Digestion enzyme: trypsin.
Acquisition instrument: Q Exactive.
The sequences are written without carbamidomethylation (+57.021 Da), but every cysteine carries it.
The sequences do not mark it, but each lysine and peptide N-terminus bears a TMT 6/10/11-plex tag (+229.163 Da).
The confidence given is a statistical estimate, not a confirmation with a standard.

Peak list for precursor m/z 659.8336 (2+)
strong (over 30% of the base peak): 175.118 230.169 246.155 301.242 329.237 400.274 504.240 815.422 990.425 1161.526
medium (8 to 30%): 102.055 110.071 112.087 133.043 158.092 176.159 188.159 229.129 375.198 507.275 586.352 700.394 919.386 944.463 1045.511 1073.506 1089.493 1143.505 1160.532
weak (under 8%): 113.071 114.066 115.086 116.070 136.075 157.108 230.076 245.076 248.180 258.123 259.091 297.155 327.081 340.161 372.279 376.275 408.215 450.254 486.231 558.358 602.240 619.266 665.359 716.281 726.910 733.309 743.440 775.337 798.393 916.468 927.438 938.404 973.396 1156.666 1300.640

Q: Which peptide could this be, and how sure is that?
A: VAWNDEEAR
Confidence: confident, 99%
Lower-ranked matches: nothing close

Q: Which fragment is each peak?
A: 102.055 = immonium E; 112.087 = immonium R-NH3; 157.108 = y1-H2O; 158.092 = y1-NH3; 175.118 = y1; 229.129 = y2-NH3; 230.076 = int(ND); 230.169 = intact tag; 245.076 = int(DE); 246.155 = y2; 258.123 = int(AW); 259.091 = int(EE); 301.242 = a1; 329.237 = b1; 372.279 = a2; 375.198 = y3; 400.274 = b2; 486.231 = y4-H2O; 504.240 = y4; 558.358 = a3; 586.352 = b3; 602.240 = y5-NH3; 619.266 = y5; 700.394 = b4; 716.281 = y6-NH3; 733.309 = y6; 798.393 = b5-NH3; 815.422 = b5; 916.468 = a6; 919.386 = y7; 927.438 = b6-NH3; 944.463 = b6; 973.396 = y8-NH3; 990.425 = y8; 1045.511 = a7; 1073.506 = b7

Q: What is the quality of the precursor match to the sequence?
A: Calculation gives m/z 659.8331, hence an error of +0.8 ppm.

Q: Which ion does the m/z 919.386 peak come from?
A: The m/z 919.386 peak is y7, meaning the last 7 residues (WNDEEAR), charge 1+.

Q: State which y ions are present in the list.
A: y1, y2, y3, y4, y5, y6, y7 and y8.

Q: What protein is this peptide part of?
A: Propionyl-CoA carboxylase alpha chain, mitochondrial (NEMVEDRAFT_v1g171935, A7SLP5), residues 206 to 214.